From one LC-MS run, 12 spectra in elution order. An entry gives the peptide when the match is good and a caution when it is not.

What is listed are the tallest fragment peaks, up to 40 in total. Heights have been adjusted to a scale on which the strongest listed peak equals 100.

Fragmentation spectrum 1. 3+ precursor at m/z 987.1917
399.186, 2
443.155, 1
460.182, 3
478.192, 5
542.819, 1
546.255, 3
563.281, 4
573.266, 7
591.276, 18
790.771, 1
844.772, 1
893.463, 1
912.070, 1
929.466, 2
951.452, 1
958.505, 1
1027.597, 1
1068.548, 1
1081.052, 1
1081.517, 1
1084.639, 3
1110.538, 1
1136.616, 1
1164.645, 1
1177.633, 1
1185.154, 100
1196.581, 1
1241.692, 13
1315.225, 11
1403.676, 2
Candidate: SGGEFIPSMVLEDLISTVPGVGEVAVTKK
Posterior probability: 0.60
Fragment matches:
mz,ion
1084.64,y11
542.82,y11++
1027.60,y20++
1136.62,y22++
1185.15,y23++
1241.69,y24++
1315.23,y25++
478.19,b5
591.28,b6
460.18,b5-H2O
573.27,b6-H2O
563.28,a6

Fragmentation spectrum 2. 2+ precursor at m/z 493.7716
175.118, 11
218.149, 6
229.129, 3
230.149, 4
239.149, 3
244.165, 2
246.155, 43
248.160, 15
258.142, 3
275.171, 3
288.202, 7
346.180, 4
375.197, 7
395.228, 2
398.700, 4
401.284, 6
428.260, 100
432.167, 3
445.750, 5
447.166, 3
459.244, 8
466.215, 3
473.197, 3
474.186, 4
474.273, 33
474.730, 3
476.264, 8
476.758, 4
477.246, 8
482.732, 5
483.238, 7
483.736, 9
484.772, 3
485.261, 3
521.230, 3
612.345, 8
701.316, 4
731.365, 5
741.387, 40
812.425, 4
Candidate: VRQVEEAR
Posterior probability: 0.55
Fragment matches:
mz,ion
175.12,y1
246.16,y2
375.20,y3
731.37,y6
612.35,b5
741.39,b6
812.43,b7
229.13,y2-NH3
239.15,b2-NH3
485.26,p-NH3++

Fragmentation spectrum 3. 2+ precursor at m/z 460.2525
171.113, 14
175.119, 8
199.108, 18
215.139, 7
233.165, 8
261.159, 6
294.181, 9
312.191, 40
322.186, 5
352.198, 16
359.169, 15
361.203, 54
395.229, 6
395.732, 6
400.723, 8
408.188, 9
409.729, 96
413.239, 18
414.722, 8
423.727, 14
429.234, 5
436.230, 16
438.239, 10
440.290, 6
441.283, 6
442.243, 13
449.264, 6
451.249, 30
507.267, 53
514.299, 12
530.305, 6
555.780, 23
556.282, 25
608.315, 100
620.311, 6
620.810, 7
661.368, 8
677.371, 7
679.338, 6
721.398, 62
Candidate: unassigned

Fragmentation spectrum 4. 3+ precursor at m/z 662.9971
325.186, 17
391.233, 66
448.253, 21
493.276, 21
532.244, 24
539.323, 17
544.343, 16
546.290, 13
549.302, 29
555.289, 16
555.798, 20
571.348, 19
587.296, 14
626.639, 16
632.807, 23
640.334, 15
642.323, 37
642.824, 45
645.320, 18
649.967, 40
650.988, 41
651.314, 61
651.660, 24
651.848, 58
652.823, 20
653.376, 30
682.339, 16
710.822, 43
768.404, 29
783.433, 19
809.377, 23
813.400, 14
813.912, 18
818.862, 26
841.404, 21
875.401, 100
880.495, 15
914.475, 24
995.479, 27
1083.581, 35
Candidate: no peptide assigned

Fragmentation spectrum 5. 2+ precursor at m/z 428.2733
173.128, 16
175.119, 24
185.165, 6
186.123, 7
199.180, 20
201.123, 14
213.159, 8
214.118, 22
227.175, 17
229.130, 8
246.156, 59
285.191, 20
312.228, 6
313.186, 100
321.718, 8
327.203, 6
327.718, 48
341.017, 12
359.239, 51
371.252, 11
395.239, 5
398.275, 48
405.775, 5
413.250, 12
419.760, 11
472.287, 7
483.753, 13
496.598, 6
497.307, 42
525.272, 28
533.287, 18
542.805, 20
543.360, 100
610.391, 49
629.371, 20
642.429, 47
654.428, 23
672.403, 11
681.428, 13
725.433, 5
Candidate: GGVVIALAR
Posterior probability: 0.90
Fragment matches:
mz,ion
175.12,y1
246.16,y2
359.24,y3
543.36,y5
642.43,y6
321.72,y6++
371.25,y7++
214.12,b3
313.19,b4
497.31,b6
610.39,b7
681.43,b8
229.13,y2-NH3
413.25,y4-NH3
186.12,a3
285.19,a4
419.76,p-NH3++
185.17,internal-VI-CO
213.16,internal-VI
312.23,internal-VVI

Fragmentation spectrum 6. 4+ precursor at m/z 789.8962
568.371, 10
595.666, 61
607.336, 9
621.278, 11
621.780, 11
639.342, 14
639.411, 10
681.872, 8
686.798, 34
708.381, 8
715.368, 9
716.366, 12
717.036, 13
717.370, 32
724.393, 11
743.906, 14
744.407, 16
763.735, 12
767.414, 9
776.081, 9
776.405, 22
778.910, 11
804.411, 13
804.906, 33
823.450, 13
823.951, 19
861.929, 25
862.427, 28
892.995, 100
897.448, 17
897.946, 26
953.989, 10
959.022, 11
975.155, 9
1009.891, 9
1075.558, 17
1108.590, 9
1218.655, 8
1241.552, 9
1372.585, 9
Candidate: AYEDGFMKGEIMPVTVNGNTITSDLGIRK
Posterior probability: 0.60
Fragment matches:
mz,ion
744.41,y14++
893.00,y17++
595.67,y17+++
639.34,y18+++
1241.55,b11
621.28,b11++
1372.59,b12
686.80,b12++
621.78,b11++ isotope

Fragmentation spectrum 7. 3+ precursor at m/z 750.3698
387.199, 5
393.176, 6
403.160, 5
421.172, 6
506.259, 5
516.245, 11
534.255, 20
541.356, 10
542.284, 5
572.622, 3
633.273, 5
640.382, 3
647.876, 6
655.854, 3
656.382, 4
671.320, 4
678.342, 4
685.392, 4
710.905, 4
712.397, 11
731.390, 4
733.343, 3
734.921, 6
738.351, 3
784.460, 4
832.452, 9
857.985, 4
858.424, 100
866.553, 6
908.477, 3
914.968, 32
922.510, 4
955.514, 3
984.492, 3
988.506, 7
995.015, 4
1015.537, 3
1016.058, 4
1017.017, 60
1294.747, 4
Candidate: SEGFLPVFFQSNHEGAIVDR
Posterior probability: 0.60
Fragment matches:
mz,ion
858.42,y15++
914.97,y16++
988.51,y17++
1017.02,y18++
678.34,y18+++
421.17,b4
534.26,b5
403.16,b4-H2O
516.25,b5-H2O
393.18,a4
506.26,a5

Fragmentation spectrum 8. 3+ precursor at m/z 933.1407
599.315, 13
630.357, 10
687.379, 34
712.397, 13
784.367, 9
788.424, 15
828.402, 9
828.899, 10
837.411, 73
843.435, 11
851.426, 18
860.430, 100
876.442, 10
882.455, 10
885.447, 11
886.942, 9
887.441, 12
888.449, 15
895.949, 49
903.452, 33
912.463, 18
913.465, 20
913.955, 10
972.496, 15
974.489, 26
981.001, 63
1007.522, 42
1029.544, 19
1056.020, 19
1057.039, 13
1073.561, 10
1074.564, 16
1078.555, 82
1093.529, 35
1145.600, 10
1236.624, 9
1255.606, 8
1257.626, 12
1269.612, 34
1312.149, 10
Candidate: AVLEAKPQITMDDGADLVSMLHSDLK
Posterior probability: 0.90
Fragment matches:
mz,ion
599.32,y5
712.40,y6
843.44,y7
1029.54,y9
1093.53,y20++
828.40,b16++
1269.61,b24++
912.46,y8-H2O
876.44,b17-NH3++
828.90,b16++ isotope
913.47,y8-H2O isotope
Another precursor seems to contribute: FEYVQGIVAAPDGTLYVADTGNDLIR, charge 3, m/z 933.14; its peaks: y5 630.36, y6 687.38, y7 788.42, b7 837.41, y8 903.45, y9 974.49, b9 1007.52, y10 1073.56, b10 1078.56, y11 1236.62

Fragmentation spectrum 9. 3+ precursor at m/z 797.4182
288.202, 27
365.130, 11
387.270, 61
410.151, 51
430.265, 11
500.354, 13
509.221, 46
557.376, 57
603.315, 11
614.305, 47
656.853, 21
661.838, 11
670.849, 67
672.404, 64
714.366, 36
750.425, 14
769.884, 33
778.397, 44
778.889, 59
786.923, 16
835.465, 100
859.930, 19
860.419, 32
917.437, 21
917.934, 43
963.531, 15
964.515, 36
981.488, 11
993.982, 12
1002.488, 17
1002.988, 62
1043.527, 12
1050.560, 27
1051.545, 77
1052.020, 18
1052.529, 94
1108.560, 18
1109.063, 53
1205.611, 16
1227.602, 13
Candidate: none found

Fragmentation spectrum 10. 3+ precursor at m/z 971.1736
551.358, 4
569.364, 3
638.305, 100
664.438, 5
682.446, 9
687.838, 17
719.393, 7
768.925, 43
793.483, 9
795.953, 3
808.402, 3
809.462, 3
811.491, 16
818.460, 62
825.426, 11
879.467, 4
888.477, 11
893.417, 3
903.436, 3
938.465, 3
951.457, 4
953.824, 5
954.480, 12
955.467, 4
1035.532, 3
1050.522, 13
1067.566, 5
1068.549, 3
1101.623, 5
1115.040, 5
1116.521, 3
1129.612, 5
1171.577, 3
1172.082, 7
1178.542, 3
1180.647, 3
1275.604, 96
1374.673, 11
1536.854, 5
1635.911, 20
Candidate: no reliable match

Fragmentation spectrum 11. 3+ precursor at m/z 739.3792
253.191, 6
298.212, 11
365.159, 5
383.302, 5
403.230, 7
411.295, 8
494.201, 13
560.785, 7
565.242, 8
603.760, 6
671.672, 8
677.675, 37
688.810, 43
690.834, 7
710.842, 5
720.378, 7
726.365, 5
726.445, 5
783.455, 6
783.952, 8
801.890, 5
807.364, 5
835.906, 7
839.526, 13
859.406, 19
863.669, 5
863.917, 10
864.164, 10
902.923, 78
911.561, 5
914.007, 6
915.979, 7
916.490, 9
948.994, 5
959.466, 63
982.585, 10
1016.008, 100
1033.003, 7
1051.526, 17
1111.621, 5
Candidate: unknown

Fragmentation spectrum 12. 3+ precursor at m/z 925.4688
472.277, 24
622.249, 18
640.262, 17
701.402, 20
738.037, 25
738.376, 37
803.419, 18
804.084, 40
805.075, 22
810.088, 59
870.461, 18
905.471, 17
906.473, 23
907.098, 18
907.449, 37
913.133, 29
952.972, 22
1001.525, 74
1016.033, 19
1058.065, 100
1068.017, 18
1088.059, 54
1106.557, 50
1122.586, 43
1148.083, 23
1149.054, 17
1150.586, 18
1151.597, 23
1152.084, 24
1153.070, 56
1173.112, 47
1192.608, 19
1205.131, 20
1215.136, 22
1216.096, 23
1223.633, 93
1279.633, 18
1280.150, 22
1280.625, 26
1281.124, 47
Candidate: no reliable match

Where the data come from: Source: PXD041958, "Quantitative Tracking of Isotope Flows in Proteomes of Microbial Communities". The sample: organism: acid mine drainage microbial community; material: biofilm; time: time point 0; setting: laboratory bioreactor, 40 °C, aerobic. Proteolysis: trypsin. MS2 spectra: CID, acquired on LTQ Orbitrap Velos.